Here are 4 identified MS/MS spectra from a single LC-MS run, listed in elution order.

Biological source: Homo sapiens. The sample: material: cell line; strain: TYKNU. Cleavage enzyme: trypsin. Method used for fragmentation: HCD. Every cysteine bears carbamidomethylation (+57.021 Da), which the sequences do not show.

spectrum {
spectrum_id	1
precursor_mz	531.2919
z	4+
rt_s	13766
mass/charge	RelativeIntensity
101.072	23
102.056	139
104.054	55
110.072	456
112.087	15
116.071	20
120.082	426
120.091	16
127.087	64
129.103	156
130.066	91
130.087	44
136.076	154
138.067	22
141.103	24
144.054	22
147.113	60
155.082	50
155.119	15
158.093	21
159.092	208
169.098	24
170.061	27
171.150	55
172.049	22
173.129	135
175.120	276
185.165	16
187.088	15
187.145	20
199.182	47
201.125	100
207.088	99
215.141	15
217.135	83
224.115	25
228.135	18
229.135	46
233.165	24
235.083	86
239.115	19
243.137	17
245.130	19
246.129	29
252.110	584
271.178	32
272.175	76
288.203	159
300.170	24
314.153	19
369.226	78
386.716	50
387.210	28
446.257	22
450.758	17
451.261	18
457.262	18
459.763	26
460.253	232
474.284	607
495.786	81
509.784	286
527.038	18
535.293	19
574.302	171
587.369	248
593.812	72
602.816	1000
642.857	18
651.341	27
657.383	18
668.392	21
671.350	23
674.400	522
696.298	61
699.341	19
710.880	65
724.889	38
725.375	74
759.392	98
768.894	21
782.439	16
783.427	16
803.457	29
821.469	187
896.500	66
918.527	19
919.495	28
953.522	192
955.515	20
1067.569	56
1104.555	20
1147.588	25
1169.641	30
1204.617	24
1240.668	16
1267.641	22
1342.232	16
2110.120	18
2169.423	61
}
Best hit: HNPARPVFVEGPFSLWLR
Probability correct: 99%
Could also be: n/a
Chemical formula: C101H148N28O23 | Backbone bonds with an ion: 12 of 17 | Protein: Evolutionarily conserved signaling intermediate in Toll pathway, mitochondrial (ECSIT, Q9BQ95) | Protein's organism: Homo sapiens | Stretches of unproven order: H1-N2, P3-V7
Peak annotations: immonium E 102.056; immonium H 110.072; immonium R-NH3 112.087; immonium F 120.082; internal-GP-CO 127.087; internal-PA-CO 141.103; internal-GP 155.082; y1-NH3 158.093; immonium W 159.092; internal-PA 169.098; internal-SL-CO 173.129; y1 175.120; internal-SL 201.125; internal-PF-CO 217.135; a2 224.115; y3-NH3 2+ 229.135; b2-NH3 235.083; internal-PF 245.130; b2 252.110; y2-NH3 271.178; internal-LW-CO 272.175; y2 288.203; internal-LW 300.170; b7 2+ 386.716; y7-H2O 2+ 450.758; y7-H2O 2+ isotope 451.261; y3-NH3 457.262; y7 2+ 459.763; b8 2+ 460.253; y3 474.284; b9 2+ 509.784; precursor-NH3 4+ 527.038; b10 2+ 574.302; y4 587.369; b11-H2O 2+ 593.812; b11 2+ 602.816; b12 2+ 651.341; y5-NH3 657.383; internal-PARPVF 668.392; y5 674.400; b14-H2O 2+ 759.392; y6-H2O 803.457; y6 821.469; y7 918.527; b8 919.495; b10 1147.588; b11 1204.617

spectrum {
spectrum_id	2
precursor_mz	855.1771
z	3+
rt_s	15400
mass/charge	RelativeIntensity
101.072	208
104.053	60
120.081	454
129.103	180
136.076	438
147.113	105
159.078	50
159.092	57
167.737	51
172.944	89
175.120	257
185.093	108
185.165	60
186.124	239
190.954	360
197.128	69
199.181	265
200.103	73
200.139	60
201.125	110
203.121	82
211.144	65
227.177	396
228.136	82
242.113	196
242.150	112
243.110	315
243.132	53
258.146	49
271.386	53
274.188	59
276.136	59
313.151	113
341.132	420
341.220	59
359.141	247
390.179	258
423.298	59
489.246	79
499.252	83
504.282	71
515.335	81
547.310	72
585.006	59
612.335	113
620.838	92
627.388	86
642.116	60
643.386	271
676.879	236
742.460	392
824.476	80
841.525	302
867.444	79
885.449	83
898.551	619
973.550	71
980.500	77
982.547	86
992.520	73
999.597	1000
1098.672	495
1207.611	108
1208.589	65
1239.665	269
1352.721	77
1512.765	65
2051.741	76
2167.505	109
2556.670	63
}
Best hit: LLLTWNPSSVQLLVTGVVQQIVR
Probability correct: 99%
Could also be: n/a
Chemical formula: C118H199N31O32 | Backbone bonds with an ion: 12 of 22 | Protein: HEAT repeat-containing protein 5B (HEATR5B, Q9P2D3) | Protein's organism: Homo sapiens | Stretches of unproven order: L3-W5, N6-Q11, Q20-I21
Peak annotations: immonium Q 101.072; internal-TG 159.078; immonium W 159.092; y1 175.120; internal-PS 185.093; a2 199.181; internal-VQ-CO 200.139; internal-VT 201.125; b2 227.177; internal-VQ 228.136; internal-QL 242.150; internal-VTG 258.146; y2 274.188; internal-VQL 341.220; b4-H2O 423.298; internal-PSSVQ 499.252; y4 515.335; internal-PSSVQL 612.335; b5 627.388; y5 643.386; y6 742.460; y7 841.525; y8 898.551; y9 999.597; y10 1098.672; b11 1239.665

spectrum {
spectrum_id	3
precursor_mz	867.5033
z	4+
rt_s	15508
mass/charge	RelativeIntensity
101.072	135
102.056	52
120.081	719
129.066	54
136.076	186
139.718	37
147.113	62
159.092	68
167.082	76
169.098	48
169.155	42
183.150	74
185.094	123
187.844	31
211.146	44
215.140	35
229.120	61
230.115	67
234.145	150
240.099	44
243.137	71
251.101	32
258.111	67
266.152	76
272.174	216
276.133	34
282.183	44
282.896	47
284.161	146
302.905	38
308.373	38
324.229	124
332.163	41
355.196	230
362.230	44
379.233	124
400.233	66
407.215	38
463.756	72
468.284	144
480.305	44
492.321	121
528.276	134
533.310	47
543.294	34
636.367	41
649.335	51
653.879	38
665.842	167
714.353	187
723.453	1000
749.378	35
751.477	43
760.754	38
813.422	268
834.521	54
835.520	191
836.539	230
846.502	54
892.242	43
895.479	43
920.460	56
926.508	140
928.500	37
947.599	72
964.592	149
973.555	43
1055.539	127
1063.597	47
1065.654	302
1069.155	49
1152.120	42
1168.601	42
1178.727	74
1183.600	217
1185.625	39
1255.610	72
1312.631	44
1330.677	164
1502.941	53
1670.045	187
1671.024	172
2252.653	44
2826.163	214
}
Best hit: CPTLLEVLEQFPSVALPAPLLLTQLPLLQPR
Probability correct: 98%
Could also be: n/a
Chemical formula: C162H268N38O43S | Backbone bonds with an ion: 15 of 30 | Protein: Nitric oxide synthase 3 (NOS3, P29474) | Protein's organism: Homo sapiens | Stretches of unproven order: C1-E6, P12-L16, P17-A18, P19-L21, P26-L28, P30-R31
Peak annotations: immonium Q 101.072; immonium E 102.056; immonium F 120.081; internal-PS-H2O 167.082; internal-PA 169.098; internal-LP-CO 183.150; internal-PS 185.094; internal-LP 211.146; internal-TL 215.140; internal-EV 229.120; internal-TQ 230.115; internal-EQ-H2O 240.099; internal-LE 243.137; internal-EQ 258.111; internal-PAP 266.152; y2 272.174; internal-ALP 282.183; internal-PSV 284.161; internal-PLL 324.229; internal-FPS 332.163; y6 2+ 362.230; internal-LPAP 379.233; y3 400.233; internal-PSVAL 468.284; internal-PAPLL 492.321; b6 714.353; y6 723.453; y13 2+ 751.477; b7 813.422; y15 2+ 835.520; y7 836.539; b8 926.508; y8 964.592; b9 1055.539; y9 1065.654; y20 2+ 1069.155; y10 1178.727; b10 1183.600; b11 1330.677; y15 1670.045

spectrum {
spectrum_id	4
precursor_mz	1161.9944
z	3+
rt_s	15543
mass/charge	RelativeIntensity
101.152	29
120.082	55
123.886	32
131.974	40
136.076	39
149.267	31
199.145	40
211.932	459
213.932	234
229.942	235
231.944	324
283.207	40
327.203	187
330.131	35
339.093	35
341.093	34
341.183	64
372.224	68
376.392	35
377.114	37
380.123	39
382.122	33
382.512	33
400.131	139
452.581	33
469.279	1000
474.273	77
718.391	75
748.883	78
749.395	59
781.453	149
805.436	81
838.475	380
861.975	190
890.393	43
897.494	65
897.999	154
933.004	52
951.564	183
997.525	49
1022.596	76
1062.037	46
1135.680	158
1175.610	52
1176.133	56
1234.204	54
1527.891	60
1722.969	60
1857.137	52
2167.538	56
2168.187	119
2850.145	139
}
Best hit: VINFPFPTPPSVEALLAAEELLIALGALQPPQK
Probability correct: 90%
Could also be: n/a
Chemical formula: C165H263N37O45 | Backbone bonds with an ion: 11 of 32 | Protein: Probable ATP-dependent RNA helicase DHX37 (DHX37, Q8IY37) | Protein's organism: Homo sapiens | Stretches of unproven order: V1-N3, P5-F6, P7-L16, A17-L22, A27-Q29, P31-K33
Peak annotations: immonium F 120.082; b3 327.203; internal-AEE 330.131; y3 372.224; y4 469.279; b4 474.273; b6 718.391; y7 781.453; y8 838.475; y9 951.564; y10 1022.596; y11 1135.680; b16 1722.969